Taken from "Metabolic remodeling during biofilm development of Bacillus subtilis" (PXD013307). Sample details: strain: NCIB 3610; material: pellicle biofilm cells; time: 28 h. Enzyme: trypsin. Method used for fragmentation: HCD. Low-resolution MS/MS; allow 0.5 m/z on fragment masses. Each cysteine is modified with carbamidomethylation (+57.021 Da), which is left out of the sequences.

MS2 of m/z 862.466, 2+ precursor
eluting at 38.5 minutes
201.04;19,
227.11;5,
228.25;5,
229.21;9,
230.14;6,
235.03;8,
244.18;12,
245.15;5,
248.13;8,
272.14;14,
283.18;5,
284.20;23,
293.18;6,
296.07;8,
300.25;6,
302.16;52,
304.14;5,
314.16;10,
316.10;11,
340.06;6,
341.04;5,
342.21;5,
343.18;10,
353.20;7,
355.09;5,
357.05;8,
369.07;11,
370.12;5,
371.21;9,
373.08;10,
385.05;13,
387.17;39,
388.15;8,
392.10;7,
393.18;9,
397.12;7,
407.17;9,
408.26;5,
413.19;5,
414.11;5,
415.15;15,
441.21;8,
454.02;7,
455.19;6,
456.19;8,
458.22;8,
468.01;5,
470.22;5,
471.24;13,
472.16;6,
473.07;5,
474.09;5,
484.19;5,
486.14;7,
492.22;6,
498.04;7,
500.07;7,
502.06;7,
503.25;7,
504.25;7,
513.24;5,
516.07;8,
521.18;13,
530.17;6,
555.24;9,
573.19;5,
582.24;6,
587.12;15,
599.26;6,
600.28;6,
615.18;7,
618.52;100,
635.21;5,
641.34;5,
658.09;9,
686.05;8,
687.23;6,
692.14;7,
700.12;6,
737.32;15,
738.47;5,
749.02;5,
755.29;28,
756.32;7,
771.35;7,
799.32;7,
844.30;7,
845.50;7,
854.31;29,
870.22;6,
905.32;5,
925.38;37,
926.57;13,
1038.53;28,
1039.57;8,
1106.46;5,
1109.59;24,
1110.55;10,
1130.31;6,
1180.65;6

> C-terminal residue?
K, that is, lysine.

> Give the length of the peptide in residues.
Peptide length = 17 residues.

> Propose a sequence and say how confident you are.
VSDIAEALAVHPSSVTK
Probability correct: 99%
Next best: none

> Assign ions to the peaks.
ion	m/z
y(2)	248.13
b(3)-H2O	284.20
b(3)	302.16
a(4)	387.17
b(4)-H2O	397.12
b(4)	415.15
a(5)	458.22
b(5)	486.14
y(5)-H2O	503.25
y(5)-NH3	504.25
y(5)	521.18
y(11)++	555.24
a(6)	587.12
y(6)-H2O	600.28
b(6)	615.18
y(6)	618.52
b(7)	686.05
y(7)-H2O	737.32
y(7)-H2O 13C	738.47
y(7)	755.29
y(7) 13C	756.32
b(8)	799.32
y(8)	854.31
y(9)	925.38
y(9) 13C	926.57
y(10)	1038.53
y(10) 13C	1039.57
b(11)	1106.46
y(11)	1109.59
y(11) 13C	1110.55

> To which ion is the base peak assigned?
At m/z 618.52: y(6), corresponding to the last 6 residues (PSSVTK), charge 1+.

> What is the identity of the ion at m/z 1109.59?
That's y(11) at m/z 1109.59, in other words the last 11 residues (ALAVHPSSVTK), charge 1+.

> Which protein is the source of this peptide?
HTH-type transcriptional regulator MntR (mntR, P54512), residues 25 to 41.